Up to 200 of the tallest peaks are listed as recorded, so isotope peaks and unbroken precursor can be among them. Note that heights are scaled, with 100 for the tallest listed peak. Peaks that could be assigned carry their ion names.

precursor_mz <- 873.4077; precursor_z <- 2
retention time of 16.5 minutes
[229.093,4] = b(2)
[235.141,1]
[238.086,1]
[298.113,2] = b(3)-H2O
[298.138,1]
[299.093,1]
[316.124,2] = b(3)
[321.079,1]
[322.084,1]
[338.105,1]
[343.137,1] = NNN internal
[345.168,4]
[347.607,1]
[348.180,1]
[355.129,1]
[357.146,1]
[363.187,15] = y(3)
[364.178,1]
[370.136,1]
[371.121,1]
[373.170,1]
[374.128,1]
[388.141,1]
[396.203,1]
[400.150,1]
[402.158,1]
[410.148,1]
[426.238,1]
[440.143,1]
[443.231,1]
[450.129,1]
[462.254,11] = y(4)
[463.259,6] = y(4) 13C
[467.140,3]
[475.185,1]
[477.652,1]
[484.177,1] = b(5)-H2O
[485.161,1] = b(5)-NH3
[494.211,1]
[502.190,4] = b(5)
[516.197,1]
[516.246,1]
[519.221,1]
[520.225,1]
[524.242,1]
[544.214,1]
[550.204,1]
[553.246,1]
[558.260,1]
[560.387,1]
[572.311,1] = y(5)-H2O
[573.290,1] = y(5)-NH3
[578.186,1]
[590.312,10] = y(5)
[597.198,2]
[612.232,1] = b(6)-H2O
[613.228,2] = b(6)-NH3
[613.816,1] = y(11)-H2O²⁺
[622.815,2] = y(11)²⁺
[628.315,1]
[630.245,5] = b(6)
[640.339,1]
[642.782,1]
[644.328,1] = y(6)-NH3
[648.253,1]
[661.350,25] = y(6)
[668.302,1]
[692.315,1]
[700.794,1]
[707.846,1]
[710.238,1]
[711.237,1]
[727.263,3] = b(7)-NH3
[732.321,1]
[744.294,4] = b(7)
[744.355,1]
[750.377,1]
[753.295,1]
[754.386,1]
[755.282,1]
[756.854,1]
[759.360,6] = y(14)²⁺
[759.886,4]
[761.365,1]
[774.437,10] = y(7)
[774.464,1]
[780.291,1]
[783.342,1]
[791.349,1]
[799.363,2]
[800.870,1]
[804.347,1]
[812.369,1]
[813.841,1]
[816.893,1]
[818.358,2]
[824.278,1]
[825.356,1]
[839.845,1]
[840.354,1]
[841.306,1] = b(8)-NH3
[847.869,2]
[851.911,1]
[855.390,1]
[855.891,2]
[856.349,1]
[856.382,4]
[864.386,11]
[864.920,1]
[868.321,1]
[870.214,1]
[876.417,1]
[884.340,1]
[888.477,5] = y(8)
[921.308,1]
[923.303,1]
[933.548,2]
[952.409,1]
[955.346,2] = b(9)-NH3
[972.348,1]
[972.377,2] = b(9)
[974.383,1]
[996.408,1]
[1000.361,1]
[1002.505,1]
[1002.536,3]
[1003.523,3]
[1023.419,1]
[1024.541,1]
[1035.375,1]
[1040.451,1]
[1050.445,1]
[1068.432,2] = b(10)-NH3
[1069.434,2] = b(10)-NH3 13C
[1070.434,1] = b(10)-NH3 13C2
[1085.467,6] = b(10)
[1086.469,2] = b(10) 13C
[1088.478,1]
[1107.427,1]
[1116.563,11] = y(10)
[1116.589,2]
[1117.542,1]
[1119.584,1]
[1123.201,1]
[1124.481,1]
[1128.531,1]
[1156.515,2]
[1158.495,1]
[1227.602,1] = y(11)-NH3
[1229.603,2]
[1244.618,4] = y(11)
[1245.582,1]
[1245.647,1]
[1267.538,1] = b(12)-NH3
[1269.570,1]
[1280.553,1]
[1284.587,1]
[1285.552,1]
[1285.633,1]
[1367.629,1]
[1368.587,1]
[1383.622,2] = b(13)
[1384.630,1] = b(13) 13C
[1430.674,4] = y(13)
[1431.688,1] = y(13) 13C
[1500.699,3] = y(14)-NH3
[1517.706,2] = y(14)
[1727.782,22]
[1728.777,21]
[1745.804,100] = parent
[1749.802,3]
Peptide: NNSGEQNNNIAQVESK (prob. 99%)
Modified residues: none | Molecular formula: C68H112N24O30 | Mass error: +1.8 ppm | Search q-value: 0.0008 | Measured neutral mass: 1744.801 Da

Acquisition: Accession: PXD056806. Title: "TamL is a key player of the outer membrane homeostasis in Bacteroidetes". Derived from Flavobacterium johnsoniae. Outer membrane or OMV proteins digested by FASP with trypsin; nanoLC (C18 Aurora 25 cm, 60 min gradient) on timsTOF Pro with DDA-PASEF. Sample details: medium: CYE medium. Enzymatic digestion was performed using trypsin. Instrument for these spectra: timsTOF Pro.